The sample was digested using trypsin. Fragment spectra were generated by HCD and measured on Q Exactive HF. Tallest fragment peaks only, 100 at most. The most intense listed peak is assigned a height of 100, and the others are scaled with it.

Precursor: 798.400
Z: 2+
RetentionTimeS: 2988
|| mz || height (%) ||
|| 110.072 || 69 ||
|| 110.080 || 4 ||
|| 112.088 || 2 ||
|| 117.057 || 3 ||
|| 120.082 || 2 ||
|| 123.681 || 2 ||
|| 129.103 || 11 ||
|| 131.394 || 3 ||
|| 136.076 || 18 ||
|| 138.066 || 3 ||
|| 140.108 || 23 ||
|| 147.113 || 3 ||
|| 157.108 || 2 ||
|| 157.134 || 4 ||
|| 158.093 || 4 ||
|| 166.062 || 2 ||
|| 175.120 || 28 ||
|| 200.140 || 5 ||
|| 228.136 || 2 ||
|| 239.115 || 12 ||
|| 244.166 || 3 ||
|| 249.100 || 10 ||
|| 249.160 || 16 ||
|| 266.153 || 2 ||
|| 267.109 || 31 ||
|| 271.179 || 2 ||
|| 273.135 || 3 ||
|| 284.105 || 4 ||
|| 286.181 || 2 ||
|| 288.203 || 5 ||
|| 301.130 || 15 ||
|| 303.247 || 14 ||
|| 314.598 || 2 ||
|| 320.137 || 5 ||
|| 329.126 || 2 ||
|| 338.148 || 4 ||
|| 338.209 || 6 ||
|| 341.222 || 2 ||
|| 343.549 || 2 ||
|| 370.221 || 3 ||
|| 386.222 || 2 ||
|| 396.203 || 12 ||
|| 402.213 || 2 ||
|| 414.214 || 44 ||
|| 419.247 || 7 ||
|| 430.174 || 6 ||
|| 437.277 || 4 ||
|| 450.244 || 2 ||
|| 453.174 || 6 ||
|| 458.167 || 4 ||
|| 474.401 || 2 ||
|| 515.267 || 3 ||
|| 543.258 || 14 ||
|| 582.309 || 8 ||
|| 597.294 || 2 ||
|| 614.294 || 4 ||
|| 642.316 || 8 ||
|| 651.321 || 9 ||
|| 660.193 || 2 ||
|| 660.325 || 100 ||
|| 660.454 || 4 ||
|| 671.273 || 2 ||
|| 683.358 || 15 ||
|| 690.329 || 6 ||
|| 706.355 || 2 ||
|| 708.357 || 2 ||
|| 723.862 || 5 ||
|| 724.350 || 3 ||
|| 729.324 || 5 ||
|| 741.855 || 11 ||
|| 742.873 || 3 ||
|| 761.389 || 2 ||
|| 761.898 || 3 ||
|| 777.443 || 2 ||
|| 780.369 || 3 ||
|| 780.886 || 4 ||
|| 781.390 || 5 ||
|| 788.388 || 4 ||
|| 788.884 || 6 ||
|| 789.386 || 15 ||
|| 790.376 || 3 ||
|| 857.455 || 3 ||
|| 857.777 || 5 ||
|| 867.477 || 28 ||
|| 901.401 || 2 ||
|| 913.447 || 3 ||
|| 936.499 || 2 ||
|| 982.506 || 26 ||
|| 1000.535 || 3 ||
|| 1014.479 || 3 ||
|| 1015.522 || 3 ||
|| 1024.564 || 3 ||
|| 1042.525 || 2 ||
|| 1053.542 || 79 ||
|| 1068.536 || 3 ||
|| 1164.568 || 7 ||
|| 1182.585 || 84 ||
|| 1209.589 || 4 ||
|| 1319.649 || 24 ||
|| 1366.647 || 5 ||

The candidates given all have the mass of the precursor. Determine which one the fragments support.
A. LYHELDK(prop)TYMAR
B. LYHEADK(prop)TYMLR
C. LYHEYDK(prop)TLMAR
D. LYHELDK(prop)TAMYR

(B)

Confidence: good, 90%
Identified fragments:
110.072 → immonium H
112.088 → immonium R-NH3
136.076 → immonium Y
157.108 → y1-H2O
158.093 → y1-NH3
175.120 → y1
239.115 → int. HE-CO
249.100 → int. HE-H2O
249.160 → a2
267.109 → int. HE
271.179 → y2-NH3
273.135 → int. YH-CO
288.203 → y2
301.130 → int. YH
320.137 → int. HEA-H2O
338.148 → int. HEA
386.222 → a3
396.203 → b3-H2O
402.213 → y3-NH3
414.214 → b3
419.247 → y3
430.174 → int. YHE
453.174 → int. HEAD
515.267 → a4
543.258 → b4
582.309 → y4
614.294 → b5
651.321 → y10-H2O(2+)
660.325 → y10(2+)
683.358 → y5
729.324 → b6
741.855 → y11(2+)
789.386 → parent-H2O(2+)
867.477 → y6
913.447 → b7
982.506 → y7
1053.542 → y8
1164.568 → y9-H2O
1182.585 → y9
1319.649 → y10